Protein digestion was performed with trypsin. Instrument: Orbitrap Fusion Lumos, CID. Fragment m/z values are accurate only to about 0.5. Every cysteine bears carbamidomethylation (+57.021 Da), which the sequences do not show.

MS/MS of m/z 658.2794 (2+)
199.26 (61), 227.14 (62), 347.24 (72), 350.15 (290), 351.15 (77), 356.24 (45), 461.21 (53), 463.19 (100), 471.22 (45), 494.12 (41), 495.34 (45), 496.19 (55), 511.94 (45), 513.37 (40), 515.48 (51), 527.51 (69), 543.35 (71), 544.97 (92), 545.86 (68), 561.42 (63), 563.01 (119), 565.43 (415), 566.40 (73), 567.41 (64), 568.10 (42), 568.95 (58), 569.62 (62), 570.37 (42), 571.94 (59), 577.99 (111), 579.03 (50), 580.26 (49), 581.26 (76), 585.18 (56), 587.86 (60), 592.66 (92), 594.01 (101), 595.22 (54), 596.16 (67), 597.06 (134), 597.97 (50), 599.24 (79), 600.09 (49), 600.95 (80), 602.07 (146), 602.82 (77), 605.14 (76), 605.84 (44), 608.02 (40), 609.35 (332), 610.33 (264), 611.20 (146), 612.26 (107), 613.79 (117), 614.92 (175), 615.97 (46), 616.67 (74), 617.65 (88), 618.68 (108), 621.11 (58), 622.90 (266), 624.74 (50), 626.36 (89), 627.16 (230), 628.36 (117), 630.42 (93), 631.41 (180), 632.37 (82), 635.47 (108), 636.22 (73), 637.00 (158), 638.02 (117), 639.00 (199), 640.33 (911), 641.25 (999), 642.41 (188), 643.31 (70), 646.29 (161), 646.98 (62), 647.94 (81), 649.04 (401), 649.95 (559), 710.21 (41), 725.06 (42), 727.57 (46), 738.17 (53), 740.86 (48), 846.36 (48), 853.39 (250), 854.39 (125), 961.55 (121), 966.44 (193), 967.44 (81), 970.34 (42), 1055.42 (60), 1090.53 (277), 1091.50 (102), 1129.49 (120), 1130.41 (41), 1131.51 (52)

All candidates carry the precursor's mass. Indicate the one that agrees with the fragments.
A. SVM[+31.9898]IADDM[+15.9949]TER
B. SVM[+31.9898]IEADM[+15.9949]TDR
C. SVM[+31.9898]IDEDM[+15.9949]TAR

C; SVM[+31.9898]IDEDM[+15.9949]TAR. b and y ions with a match: 8 for A, 8 for B and 12 for C.

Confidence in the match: 0.90
Fragment matches: y3 = 347.24, b3 = 350.15, b3 M+1 = 351.15, b4 = 463.19, y9^2 = 565.43, y5 = 609.35, y10^2 = 614.92, precursor-H2O^2 = 649.04, y7 = 853.39, y7 M+1 = 854.39, y8 = 966.44, y8 M+1 = 967.44, y9 = 1129.49, y9 M+1 = 1130.41